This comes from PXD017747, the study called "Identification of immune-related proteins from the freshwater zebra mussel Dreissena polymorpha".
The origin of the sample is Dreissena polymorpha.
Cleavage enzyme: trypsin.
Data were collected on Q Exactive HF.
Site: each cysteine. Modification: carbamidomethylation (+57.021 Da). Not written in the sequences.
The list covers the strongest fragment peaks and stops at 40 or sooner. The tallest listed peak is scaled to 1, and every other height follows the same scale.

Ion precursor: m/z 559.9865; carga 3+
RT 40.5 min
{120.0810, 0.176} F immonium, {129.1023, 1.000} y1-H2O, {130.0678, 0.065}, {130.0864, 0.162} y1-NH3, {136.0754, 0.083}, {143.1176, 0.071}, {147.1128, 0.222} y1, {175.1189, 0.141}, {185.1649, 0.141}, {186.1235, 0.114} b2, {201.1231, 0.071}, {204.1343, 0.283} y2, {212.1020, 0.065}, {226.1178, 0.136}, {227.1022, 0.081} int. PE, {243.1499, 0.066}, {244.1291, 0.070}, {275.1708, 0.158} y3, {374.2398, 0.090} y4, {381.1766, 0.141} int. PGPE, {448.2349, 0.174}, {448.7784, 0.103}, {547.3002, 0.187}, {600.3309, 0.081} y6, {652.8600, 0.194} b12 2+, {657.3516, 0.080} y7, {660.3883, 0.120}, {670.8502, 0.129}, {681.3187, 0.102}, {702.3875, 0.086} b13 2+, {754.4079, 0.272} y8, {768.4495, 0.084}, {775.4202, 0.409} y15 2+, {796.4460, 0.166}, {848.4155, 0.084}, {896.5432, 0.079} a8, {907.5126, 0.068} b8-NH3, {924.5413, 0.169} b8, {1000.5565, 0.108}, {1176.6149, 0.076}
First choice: KGQFRPPLPGPEVAGK
Estimated probability: 0.99
PTMs: none; Molecular formula: C77H124N22O20; Monoisotopic mass: 1676.9362 Da; Precursor mass error: +0.9 ppm; Matched intensity: 63%; Stretches of unproven order: Q3-L8, P11-E12